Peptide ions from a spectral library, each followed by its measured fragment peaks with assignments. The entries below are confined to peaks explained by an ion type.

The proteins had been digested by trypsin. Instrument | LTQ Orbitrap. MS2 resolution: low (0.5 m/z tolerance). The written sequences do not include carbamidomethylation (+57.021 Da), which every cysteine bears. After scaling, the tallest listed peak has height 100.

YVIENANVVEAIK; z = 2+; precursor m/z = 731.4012
mz 460.55 | int 27 | ann y4
mz 559.17 | int 13 | ann y5
mz 600.45 | int 41 | ann y11++
mz 602.33 | int 6 | ann b5-NH3
mz 619.35 | int 8 | ann b5
mz 722.61 | int 98 | ann precursor-H2O++
mz 772.74 | int 10 | ann y7
mz 843.58 | int 11 | ann y8
mz 886.56 | int 5 | ann b8-NH3
mz 940.60 | int 5 | ann y9-NH3
mz 957.49 | int 30 | ann y9
mz 1002.65 | int 14 | ann b9
mz 1086.53 | int 21 | ann y10
mz 1199.74 | int 37 | ann y11
mz 1202.78 | int 11 | ann b11
mz 1298.81 | int 11 | ann y12
mz 1315.70 | int 100 | ann b12
mz 1316.66 | int 8 | ann b12 M+1
Estimated probability: 99%